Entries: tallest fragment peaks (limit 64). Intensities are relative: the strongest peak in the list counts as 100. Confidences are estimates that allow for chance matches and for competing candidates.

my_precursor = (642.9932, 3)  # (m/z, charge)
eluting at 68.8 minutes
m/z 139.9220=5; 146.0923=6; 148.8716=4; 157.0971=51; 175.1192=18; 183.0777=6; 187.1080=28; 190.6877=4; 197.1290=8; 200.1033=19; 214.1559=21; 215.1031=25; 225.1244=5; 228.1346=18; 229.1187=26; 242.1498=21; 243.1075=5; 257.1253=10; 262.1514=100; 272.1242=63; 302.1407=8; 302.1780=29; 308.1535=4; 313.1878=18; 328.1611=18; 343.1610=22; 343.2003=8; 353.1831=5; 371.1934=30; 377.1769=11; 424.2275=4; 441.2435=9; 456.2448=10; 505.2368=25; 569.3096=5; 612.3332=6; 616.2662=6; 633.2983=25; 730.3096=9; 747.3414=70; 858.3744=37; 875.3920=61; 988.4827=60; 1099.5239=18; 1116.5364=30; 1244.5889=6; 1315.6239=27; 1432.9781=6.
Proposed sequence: (+43.01)-IDVQLAQQLQNQQDSR
Assignment confidence: likely
Matched peaks:
m/z 175.1192: y1
m/z 262.1514: y2
m/z 377.1769: y3
m/z 505.2368: y4
m/z 633.2983: y5
m/z 747.3414: y6
m/z 875.3920: y7
m/z 988.4827: y8
m/z 1116.5364: y9
m/z 1244.5889: y10
m/z 1315.6239: y11
m/z 157.0971: b1
m/z 272.1242: b2
m/z 371.1934: b3
m/z 612.3332: b5
m/z 616.2662: y5-NH3
m/z 730.3096: y6-NH3
m/z 858.3744: y7-NH3
m/z 1099.5239: y9-NH3
m/z 353.1831: b3-H2O
m/z 343.2003: a3
m/z 187.1080: DV-CO internal
m/z 200.1033: AQ internal
m/z 214.1559: QL-CO internal
m/z 215.1031: DV internal
m/z 228.1346: VQ internal
m/z 242.1498: QL internal
m/z 243.1075: QN internal
m/z 257.1253: QQ internal
m/z 313.1878: QLA internal
m/z 328.1611: AQQ internal
m/z 343.1610: DVQ internal
m/z 441.2435: QLAQ internal
m/z 456.2448: DVQL internal

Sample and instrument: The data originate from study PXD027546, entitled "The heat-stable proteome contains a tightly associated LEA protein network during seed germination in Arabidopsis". Derived from Arabidopsis thaliana. Heat-stable protein fraction (95 °C, 10 min); filter-aided urea digestion with trypsin/Lys-C; C18 desalting; nanoLC on a PepMap C18 25 cm column with a 120 min gradient; Q Exactive HF, data-dependent top-10 positive-mode acquisition. Conditions of this sample: strain: Col-0; genotype: wild type; extract: heat-stable protein fraction. The proteins had been digested by trypsin. Fragmentation: HCD; instrument: Q Exactive HF.